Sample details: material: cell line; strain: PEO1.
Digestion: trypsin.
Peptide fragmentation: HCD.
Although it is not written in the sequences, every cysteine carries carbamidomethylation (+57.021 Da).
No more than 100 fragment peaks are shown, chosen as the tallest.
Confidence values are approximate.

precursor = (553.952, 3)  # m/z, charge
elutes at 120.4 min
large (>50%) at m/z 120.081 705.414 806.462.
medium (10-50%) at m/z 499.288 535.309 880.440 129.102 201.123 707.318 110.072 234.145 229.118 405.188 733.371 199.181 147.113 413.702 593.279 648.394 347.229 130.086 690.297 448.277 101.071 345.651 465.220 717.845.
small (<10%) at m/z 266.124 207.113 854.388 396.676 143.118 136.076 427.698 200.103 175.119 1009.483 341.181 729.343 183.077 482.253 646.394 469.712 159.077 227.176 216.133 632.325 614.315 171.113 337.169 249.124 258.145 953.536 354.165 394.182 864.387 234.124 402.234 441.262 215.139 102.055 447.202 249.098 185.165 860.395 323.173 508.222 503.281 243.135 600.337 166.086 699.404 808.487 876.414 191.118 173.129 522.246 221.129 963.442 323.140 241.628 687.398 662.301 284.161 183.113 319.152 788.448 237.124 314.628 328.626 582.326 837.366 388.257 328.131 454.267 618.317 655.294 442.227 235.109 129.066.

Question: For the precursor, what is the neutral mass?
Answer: The expression (m/z − 1.00728) × 3 evaluates to 1658.834 Da.

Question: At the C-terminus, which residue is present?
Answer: Residue: lysine (K).

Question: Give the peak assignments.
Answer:
101.071  immonium Q
110.072  immonium H
120.081  immonium F
129.102  y1-H2O
130.086  y1-NH3
143.118  int(GL-CO)
147.113  y1
159.077  int(TG)
171.113  int(GL)
173.129  int(LS-CO)
183.077  b2-NH3
183.113  int(LS-H2O)
200.103  b2
201.123  int(LS)
215.139  int(TL)
216.133  y2-H2O
221.129  int(FT-CO)
234.145  y2
249.124  int(FT)
258.145  int(GLS)
266.124  int(QH)
319.152  b3-H2O
345.651  b6-NH3++
347.229  y3
354.165  b6++
394.182  int(QHQ)
427.698  b7++
448.277  y4
465.220  b4
469.712  b8-NH3++
522.246  int(QHQQ)
535.309  y5
593.279  b5
648.394  y6
687.398  y7-H2O
690.297  b6-NH3
705.414  y7
707.318  b6
788.448  y8-H2O
806.462  y8
837.366  b7-NH3
854.388  b7
953.536  y9

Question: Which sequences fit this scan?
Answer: AQHQQNFTGLSTLSK
Match probability: 99%

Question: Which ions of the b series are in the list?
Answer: b2, b4, b5, b6 and b7.

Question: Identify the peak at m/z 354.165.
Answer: For m/z 354.165, the assignment is b6++: the first 6 residues (AQHQQN), charge 2+.